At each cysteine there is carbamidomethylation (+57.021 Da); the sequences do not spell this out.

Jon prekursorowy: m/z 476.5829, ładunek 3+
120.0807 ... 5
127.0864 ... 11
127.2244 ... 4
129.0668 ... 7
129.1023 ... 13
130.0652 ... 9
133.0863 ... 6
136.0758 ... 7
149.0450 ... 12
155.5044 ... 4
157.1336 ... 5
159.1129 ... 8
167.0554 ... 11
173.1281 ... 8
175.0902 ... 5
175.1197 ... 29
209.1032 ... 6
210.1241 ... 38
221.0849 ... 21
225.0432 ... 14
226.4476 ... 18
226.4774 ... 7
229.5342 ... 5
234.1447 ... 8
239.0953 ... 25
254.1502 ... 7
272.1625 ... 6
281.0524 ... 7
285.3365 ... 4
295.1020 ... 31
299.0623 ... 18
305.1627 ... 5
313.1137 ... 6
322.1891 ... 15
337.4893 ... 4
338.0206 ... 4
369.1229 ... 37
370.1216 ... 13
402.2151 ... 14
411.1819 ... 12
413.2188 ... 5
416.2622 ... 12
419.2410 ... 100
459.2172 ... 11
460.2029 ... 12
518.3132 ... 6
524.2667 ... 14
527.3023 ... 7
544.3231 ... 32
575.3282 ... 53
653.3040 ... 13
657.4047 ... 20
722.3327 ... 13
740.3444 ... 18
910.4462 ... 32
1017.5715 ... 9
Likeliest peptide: AMAHLESLGVPFR, probability 90%
Modified residues: none
Elemental formula: C64H102N18O17S
Precursor error: -8.6 ppm
Share of listed intensity explained: 48%
Backbone bonds with an ion: 9 of 12
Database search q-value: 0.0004
Order not shown by the fragments: A1-H4
Ions assigned: 419.2410 y3 | 575.3282 y5 | 210.1241 y3^2 | 910.4462 b9 | 175.1197 y1 | 740.3444 b7 | 322.1891 y2 | 402.2151 y3-17 | 524.2667 b5 | 722.3327 b7-18 | 653.3040 b6 | 411.1819 b4 | 1017.5715 y9 | 254.1502 int(GVP) | 518.3132 y4 | 209.1032 int(AH) | 305.1627 y2-17 | 175.0902 a2 | 120.0807 F immonium

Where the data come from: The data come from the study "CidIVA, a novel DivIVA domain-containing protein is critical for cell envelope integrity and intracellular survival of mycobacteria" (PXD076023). Experimental condition: organism: Mycobacterium smegmatis; material: cell lysate immunoprecipitate; treatment: anti-FLAG pull-down; time: 12 h growth. Digestion was done with trypsin. Run on orbitrap, fragmented with HCD.